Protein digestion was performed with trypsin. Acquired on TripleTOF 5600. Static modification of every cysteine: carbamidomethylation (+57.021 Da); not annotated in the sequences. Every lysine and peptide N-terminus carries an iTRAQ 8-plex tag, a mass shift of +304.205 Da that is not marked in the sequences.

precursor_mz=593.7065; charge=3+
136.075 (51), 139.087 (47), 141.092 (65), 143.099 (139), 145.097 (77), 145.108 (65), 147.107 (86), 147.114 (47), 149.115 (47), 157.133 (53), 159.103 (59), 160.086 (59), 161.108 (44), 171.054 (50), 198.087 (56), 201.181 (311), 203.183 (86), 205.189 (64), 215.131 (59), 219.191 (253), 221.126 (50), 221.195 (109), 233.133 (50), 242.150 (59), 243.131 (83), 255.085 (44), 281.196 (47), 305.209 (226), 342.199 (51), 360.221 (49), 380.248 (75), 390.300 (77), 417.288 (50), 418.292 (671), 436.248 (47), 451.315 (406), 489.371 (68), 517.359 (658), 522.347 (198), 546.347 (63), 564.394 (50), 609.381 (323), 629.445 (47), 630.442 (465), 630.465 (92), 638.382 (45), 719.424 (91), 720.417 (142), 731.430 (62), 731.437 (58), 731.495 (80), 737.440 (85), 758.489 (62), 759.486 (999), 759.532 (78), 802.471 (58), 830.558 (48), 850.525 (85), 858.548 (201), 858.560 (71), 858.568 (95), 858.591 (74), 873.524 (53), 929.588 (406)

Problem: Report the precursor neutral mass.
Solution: 1778.098 Da, the result of (m/z minus 1.00728) times 3.

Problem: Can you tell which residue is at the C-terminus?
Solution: The residue is lysine (K).

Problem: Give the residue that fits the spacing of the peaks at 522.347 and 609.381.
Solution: The gap comes to 87.034. The residue that fits is serine (S), residue mass 87.032.

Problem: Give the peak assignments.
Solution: 243.13 internal LE, 305.21 whole tag, 342.20 internal VLE, 360.22 y4-18^2, 390.30 a1, 418.29 b1, 451.32 y1, 489.37 a2, 517.36 b2, 522.35 y2, 609.38 y3, 630.44 b3, 719.42 y4-18, 720.42 y4-17, 737.44 y4, 759.49 b4, 830.56 a5, 850.53 y5, 858.56 b5, 929.59 b6

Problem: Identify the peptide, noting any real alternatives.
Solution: IVLEVALQSAK (99%)